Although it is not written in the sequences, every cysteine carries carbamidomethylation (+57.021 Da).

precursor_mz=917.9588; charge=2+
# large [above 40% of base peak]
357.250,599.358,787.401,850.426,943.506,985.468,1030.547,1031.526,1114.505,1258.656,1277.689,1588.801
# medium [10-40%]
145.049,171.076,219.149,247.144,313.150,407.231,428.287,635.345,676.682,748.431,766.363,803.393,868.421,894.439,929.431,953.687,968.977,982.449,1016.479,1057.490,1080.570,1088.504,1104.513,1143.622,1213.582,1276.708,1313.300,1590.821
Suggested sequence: VFSN[Deamidated]GADLSGVTEEAPLK (fairly high)
Precursor error: +1.9 ppm | Bonds covered: 8 of 17 | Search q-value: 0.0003 | Source protein: Alpha-1-antitrypsin (SERPINA1, P01009) | Residues: 335-352 | Taxon: Homo sapiens | Neutral mass: 1833.903 Da | Order not fixed by the main ion series: S3-A6, G10-E14, P16-K18
Fragment assignments:
| m/z | ion |
|---|---|
| 357.250 | y3 |
| 428.287 | y4 |
| 943.506 | y9 |
| 1030.547 | y10 |
| 1143.622 | y11 |
| 1258.656 | y12 |
| 868.421 | y17^2 |
| 247.144 | b2 |
| 219.149 | a2 |

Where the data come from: Organism of origin: Homo sapiens. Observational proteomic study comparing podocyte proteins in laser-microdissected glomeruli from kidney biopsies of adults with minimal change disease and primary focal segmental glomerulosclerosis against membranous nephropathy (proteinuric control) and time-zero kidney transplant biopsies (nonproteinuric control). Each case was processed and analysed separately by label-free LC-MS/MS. Sample conditions: material: kidney glomeruli (laser-microdissected, FFPE biopsy); clinical group: membranous nephropathy. Protein cleavage by trypsin. Analysis was carried out on Q Exactive.